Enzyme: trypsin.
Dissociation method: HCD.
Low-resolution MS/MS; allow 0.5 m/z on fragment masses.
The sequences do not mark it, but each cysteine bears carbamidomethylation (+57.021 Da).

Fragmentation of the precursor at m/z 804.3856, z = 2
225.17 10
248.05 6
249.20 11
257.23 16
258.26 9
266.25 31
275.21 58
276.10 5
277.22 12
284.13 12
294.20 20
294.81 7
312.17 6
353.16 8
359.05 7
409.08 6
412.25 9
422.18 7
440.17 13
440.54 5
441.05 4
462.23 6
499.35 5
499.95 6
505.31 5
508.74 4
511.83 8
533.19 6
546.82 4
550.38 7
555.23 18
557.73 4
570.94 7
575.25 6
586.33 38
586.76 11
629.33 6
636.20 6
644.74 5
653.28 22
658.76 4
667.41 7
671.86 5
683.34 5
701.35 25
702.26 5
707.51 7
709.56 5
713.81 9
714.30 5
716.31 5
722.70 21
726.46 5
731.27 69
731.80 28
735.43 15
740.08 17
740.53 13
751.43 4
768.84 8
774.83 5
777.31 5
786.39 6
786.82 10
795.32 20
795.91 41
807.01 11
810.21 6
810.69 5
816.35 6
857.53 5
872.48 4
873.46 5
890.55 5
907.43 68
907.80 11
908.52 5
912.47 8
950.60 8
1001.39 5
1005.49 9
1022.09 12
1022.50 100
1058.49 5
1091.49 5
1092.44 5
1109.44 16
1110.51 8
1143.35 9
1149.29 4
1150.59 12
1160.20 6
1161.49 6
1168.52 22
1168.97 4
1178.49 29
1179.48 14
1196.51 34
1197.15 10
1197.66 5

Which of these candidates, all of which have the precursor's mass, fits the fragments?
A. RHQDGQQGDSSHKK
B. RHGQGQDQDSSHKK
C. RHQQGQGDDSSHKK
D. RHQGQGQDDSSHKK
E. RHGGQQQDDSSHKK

Answer C: RHQQGQGDDSSHKK. Count the b and y ions that match: 17 for A, 16 for B, 23 for C, 19 for D and 18 for E.

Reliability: 0.99
Ion assignments: y2-H2O at 257.23 | a2 at 266.25 | y2 at 275.21 | b2-NH3 at 277.22 | b2 at 294.20 | y3 at 412.25 | b3 at 422.18 | y4 at 499.35 | b4-NH3 at 533.19 | b4 at 550.38 | b10++ at 555.23 | y5 at 586.33 | y6-H2O at 683.34 | y6 at 701.35 | y6 13C at 702.26 | b13++ at 731.27 | b6 at 735.43 | precursor-H2O++ at 795.32 | y7 at 816.35 | y8 at 873.46 | b8 at 907.43 | y9 at 1001.39 | b9-NH3 at 1005.49 | b9 at 1022.50 | y10 at 1058.49 | b10-H2O at 1091.49 | b10-NH3 at 1092.44 | b10 at 1109.44 | b10 13C at 1110.51 | y11-H2O or a11 at 1168.52 | b11-H2O at 1178.49 | b11 at 1196.51